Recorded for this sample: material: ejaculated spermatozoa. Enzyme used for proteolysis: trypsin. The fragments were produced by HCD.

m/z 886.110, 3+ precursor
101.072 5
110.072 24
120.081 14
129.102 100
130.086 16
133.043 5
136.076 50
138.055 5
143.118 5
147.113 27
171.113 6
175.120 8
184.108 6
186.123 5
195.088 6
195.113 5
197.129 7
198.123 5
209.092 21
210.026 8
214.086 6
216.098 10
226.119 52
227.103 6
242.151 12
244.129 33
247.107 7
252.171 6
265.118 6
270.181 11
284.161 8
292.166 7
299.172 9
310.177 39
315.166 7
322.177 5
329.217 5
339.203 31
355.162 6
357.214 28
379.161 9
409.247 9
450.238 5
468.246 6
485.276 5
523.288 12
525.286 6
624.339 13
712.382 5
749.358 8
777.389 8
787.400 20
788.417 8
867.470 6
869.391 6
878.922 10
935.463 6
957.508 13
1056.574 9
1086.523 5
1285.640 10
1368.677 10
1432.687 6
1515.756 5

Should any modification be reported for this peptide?
Yes. Modification entry: oxidation on M12.

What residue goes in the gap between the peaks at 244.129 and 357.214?
The step is 113.085; leucine or isoleucine (L/I) has residue mass 113.084 and matches it.

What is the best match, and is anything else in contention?
1. DKLQGIEVGHFM(+15.99)GGDVGIYTNVYK 99%

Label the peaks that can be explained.
147.11: y1, 310.18: y2, 409.25: y3, 523.29: y4, 624.34: y5, 787.40: y6, 957.51: y8, 1056.57: y9, 1285.64: y12, 1432.69: y13, 1086.52: y20^2, 244.13: b2, 357.21: b3, 485.28: b4, 878.92: b17^2, 935.46: b18^2, 129.10: y1-H2O, 130.09: y1-NH3, 292.17: y2-H2O, 1368.68: y13-CH4SO, 1515.76: y14-CH4SO, 226.12: b2-H2O, 227.10: b2-NH3, 339.20: b3-H2O, 468.25: b4-NH3, 329.22: a3, 143.12: GI-CO internal, 171.11: GI internal, 195.09: GH internal, 216.10: TN internal, 242.15: LQ internal, 247.11: YT-H2O internal, 265.12: YT internal, 270.18: VGI internal, 299.17: LQG internal, 315.17: TNV internal, 379.16: YTN internal, 101.07: Q immonium, 110.07: H immonium, 120.08: F immonium, 136.08: Y immonium

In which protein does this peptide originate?
Probable inactive serine protease 37 (PRSS37, A4D1T9), residues 200 to 223.

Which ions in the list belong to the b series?
b2, b3, b4, b17 and b18.